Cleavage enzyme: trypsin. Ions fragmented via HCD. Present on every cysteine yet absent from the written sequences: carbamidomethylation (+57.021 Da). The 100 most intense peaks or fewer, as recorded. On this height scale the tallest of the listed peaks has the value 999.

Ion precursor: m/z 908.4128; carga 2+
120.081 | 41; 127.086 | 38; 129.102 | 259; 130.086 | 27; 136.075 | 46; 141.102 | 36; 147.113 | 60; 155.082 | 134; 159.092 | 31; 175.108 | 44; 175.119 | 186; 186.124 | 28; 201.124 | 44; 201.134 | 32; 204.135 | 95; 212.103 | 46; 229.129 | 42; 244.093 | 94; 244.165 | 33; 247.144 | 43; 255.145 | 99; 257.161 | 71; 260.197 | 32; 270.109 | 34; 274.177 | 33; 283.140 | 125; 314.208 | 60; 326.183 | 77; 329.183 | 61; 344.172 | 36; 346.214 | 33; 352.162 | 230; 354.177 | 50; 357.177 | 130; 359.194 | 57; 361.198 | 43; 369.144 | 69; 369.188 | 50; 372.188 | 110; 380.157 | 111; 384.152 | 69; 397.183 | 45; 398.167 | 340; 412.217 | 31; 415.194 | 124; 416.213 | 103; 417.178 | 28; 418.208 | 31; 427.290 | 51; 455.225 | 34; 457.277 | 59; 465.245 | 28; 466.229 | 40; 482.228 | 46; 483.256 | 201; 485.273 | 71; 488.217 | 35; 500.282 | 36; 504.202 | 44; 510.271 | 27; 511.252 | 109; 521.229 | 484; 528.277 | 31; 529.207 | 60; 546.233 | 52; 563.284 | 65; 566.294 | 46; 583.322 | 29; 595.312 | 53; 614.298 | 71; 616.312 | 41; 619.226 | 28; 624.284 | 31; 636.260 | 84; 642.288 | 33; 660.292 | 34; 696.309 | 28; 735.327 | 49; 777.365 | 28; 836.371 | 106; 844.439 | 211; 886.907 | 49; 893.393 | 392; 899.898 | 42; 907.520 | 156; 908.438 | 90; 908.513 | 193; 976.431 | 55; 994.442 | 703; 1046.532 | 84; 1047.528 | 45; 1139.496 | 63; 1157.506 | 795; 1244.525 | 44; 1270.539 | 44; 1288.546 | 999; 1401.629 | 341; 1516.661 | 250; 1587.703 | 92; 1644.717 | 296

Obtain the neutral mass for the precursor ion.
The value is 1814.811 Da, the product of (m/z − 1.00728) and 2.

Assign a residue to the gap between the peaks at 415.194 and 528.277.
The peaks are 113.083 apart, matching leucine or isoleucine (L/I) with residue mass 113.084.

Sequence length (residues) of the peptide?
A total of 15 residues.

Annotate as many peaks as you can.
[(136.075, "Imm-Y"), (159.092, "Imm-W"), (175.119, "y_1"), (201.124, "int(TV)"), (201.134, "a_2"), (212.103, "b_2-17"), (229.129, "b_2"), (244.093, "int(GAD)"), (283.140, "b_3-17"), (344.172, "y_2-17"), (357.177, "int(GADI)"), (359.194, "int(TGTV)"), (361.198, "y_2"), (397.183, "b_4-18"), (398.167, "b_4-17"), (415.194, "b_4"), (500.282, "a_5"), (504.202, "y_3-17"), (510.271, "b_5-18"), (511.252, "b_5-17"), (521.229, "y_3"), (528.277, "b_5"), (619.226, "y_4-17"), (636.260, "y_4"), (642.288, "b_6-17"), (735.327, "y_5"), (836.371, "y_6"), (893.393, "y_7"), (899.898, "precursor-17^2+"), (976.431, "y_8-18"), (994.442, "y_8"), (1139.496, "y_9-18"), (1157.506, "y_9"), (1270.539, "y_10-18"), (1288.546, "y_10"), (1401.629, "y_11"), (1516.661, "y_12"), (1587.703, "y_13"), (1644.717, "y_14")]

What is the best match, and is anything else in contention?
[Carbamyl]-KGADIMYTGTVDCWR, 0.99

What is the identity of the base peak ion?
m/z 1288.546 is y_10: the last 10 residues (MYTGTVDCWR), charge 1+.

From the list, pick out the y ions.
y1, y2, y3, y4, y5, y6, y7, y8, y9, y10, y11, y12, y13 and y14.

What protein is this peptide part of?
ADP/ATP translocase 1 (SLC25A4, P12235), residues 245 to 259 (other genes whose proteins hold it: 1).